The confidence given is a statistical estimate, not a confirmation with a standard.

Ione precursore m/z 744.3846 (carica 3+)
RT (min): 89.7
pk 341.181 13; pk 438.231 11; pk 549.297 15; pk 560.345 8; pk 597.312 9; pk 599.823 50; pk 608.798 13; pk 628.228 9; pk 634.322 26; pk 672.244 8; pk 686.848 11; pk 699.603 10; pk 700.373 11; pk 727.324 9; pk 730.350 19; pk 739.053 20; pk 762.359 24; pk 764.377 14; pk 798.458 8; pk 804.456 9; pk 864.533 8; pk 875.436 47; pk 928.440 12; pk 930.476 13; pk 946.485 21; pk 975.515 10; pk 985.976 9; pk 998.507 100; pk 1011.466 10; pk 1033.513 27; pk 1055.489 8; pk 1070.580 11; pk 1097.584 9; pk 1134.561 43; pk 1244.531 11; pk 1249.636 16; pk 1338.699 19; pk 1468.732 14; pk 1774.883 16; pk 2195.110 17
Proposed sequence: VAQKELEEAVTSALQQETEK - 0.90
Formula: C94H159N25O37
Calculated monoisotopic mass: 2230.1329 Da
Error: -0.4 ppm
Explained intensity: 57%
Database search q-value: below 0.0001
Residues whose order the peaks leave open: V1-A9, Q15-K20
Marked peaks:
pk 341.181 13 (unassigned); pk 438.231 11 (y7²⁺); pk 549.297 15 (b10²⁺); pk 560.345 8 (unassigned); pk 597.312 9 (unassigned); pk 599.823 50 (b11²⁺); pk 608.798 13 (y11-NH3²⁺); pk 628.228 9 (unassigned); pk 634.322 26 (b12-H2O²⁺); pk 672.244 8 (unassigned); pk 686.848 11 (unassigned); pk 699.603 10 (unassigned); pk 700.373 11 (unassigned); pk 727.324 9 (unassigned); pk 730.350 19 (unassigned); pk 739.053 20 (unassigned); pk 762.359 24 (y6); pk 764.377 14 (unassigned); pk 798.458 8 (unassigned); pk 804.456 9 (unassigned); pk 864.533 8 (unassigned); pk 875.436 47 (y7); pk 928.440 12 (unassigned); pk 930.476 13 (unassigned); pk 946.485 21 (y8); pk 975.515 10 (unassigned); pk 985.976 9 (unassigned); pk 998.507 100 (b9); pk 1011.466 10 (unassigned); pk 1033.513 27 (y9); pk 1055.489 8 (unassigned); pk 1070.580 11 (unassigned); pk 1097.584 9 (b10); pk 1134.561 43 (y10); pk 1244.531 11 (unassigned); pk 1249.636 16 (unassigned); pk 1338.699 19 (b13-H2O); pk 1468.732 14 (unassigned); pk 1774.883 16 (unassigned); pk 2195.110 17 (unassigned)

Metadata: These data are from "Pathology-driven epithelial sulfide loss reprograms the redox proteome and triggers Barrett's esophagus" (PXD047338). The sample was obtained from Homo sapiens. Sample details: material: esophageal biopsy. For digestion, trypsin was used. MS used: timsTOF Pro 2.